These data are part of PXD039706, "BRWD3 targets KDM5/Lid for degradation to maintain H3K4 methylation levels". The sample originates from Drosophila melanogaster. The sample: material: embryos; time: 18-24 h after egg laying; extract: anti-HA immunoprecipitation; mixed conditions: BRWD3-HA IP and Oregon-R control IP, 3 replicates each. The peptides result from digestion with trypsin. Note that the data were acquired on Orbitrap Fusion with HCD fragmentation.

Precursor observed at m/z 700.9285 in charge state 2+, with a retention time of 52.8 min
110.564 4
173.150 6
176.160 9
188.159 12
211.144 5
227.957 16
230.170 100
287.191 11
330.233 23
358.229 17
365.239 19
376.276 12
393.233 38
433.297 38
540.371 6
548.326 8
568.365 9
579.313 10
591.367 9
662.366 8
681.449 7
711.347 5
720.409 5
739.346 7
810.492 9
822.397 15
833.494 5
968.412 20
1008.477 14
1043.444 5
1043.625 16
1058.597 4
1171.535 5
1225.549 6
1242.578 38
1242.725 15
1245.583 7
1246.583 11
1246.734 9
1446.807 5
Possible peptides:
1. [TMT6plex]-GAPLLESQK[TMT6plex]	near certain
Mods: a TMT 6/10/11-plex tag on the N-terminus and a TMT 6/10/11-plex tag on K9
Theoretical neutral mass: 1399.8441 Da
Cleavages seen: 6 of 8
From protein: Titin (sls, Q9I7U4)
Protein positions: 124-132
Species: Drosophila melanogaster
Order not shown by the fragments: P3-L4, S7-Q8
Interpreted peaks:
tag ion 230.170
b1 287.191
a2 330.233
b2 358.229
y1 376.276
a4 540.371
b4 568.365
y3 591.367
b5 681.449
y4 720.409
b6 810.492
y5 833.494
y7 1043.625